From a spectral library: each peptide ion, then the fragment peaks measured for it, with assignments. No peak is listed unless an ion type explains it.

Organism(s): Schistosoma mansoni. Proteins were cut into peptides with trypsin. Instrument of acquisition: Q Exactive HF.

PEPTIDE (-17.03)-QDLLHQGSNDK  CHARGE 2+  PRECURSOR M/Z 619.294
86.097=100 "Imm-L/I"
110.071=68 "Imm-H"
129.102=59 "y1-H2O"
130.086=19 "y1-NH3"
147.112=23 "y1"
262.139=10 "y2"
520.234=31 "y5"
562.299=21 "a5"
590.293=26 "b5"
631.268=32 "y6-NH3"
648.294=22 "y6"
718.355=8 "b6"
775.373=9 "b7"
785.353=33 "y7"
844.392=7 "b8-H2O"
Match confidence: 99%

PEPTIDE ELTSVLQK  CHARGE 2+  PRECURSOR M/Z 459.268
101.071=33 "Imm-Q"
102.055=53 "a1"
129.102=100 "y1-H2O"
130.086=40 "y1-NH3"
147.113=75 "y1"
215.139=92 "a2"
258.144=35 "y2-NH3"
275.171=25 "y2"
388.254=55 "y3"
487.325=24 "y4"
574.355=62 "y5"
675.407=49 "y6"
Match confidence: 99%